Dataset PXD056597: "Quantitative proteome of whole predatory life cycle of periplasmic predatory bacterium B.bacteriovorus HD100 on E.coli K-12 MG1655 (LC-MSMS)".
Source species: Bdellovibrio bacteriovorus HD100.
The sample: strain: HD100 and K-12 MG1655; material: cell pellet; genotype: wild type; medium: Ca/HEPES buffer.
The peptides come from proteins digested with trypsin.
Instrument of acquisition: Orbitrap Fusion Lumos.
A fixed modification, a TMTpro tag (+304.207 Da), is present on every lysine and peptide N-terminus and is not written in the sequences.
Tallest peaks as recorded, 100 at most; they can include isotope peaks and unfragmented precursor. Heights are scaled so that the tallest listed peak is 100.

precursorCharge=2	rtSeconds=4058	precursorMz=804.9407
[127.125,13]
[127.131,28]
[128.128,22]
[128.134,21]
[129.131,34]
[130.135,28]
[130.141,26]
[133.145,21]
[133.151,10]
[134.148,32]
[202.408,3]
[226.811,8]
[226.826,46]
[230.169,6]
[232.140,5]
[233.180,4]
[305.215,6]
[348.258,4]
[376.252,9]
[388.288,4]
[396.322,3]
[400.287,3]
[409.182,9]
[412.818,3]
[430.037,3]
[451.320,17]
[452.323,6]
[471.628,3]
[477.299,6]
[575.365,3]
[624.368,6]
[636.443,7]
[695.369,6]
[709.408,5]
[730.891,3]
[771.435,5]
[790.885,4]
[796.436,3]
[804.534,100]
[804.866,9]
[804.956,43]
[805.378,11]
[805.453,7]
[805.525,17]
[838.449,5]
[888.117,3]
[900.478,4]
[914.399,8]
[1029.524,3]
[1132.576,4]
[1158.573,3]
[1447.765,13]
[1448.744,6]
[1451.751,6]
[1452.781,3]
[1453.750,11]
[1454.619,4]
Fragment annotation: 451.320 = y1 +K, 709.408 = y3 +EE, 838.449 = y4 +E, 1132.576 = y6 +FF, 376.252 = b1 +A, 477.299 = b2 +T, 624.368 = b3 +F, 771.435 = b4 +F, 900.478 = b5 +E, 1029.524 = b6 +E, 1158.573 = b7 +E, 348.258 = a1, 796.436 = parent-NH3^2, 305.215 = intact tag, 127.125 = reporter ion, 127.131 = reporter ion, 128.128 = reporter ion, 128.134 = reporter ion, 129.131 = reporter ion, 130.135 = reporter ion, 130.141 = reporter ion, 133.145 = reporter ion, 133.151 = reporter ion, 134.148 = reporter ion, 452.323 = y1 13C
Top hit: ATFFEEEK
ID confidence: 0.99
Formula: C62[13C]14H115N11[15N]4O22
Calculated mass: 1607.8692 Da
Backbone bonds with an ion: 7 of 7
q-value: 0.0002